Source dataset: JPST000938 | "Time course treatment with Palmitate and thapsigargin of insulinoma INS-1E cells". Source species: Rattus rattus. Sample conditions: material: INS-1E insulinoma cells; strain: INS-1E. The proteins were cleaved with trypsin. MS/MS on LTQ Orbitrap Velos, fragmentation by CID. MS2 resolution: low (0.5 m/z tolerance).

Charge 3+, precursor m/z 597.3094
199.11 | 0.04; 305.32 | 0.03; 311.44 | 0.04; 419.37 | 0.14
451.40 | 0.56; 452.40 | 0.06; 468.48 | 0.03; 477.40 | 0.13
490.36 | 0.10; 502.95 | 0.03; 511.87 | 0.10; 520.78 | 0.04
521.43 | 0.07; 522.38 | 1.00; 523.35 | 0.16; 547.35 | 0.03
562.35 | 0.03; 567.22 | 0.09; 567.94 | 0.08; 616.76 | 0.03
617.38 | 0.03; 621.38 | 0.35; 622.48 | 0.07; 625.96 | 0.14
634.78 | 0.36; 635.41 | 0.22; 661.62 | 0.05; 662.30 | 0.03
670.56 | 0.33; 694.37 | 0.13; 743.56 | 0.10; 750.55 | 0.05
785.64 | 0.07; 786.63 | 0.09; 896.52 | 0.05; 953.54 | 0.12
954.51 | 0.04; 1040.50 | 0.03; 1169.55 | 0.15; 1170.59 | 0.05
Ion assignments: 311.44 y3++, 419.37 b1, 451.40 y1, 452.40 y1 isotope, 468.48 b7-H2O++, 477.40 b7++, 490.36 b2, 511.87 b8-H2O++, 520.78 b8++, 522.38 y2, 523.35 y2 isotope, 547.35 b3, 621.38 y3, 625.96 b10-H2O++, 634.78 b10++, 670.56 b11++, 694.37 b4, 750.55 y4, 896.52 b6, 953.54 b7, 954.51 b7 isotope, 1040.50 b8, 1169.55 b9, 1170.59 b9 isotope
Proposed peptide: [iTRAQ8plex]-NAGM[Oxidation]SDGSEVAK[iTRAQ8plex] 99%
Modifications: an iTRAQ 8-plex tag on the N-terminus, oxidation on M4 and an iTRAQ 8-plex tag on K12
Formula: C59[13C]14H124N20[15N]2O27S
Theoretical neutral mass: 1788.9137 Da
Precursor error: -4.1 ppm
Bond coverage: 10 of 11
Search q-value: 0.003
Specificity: one end was not made by the enzyme
Residues whose order the peaks leave open: S5-D6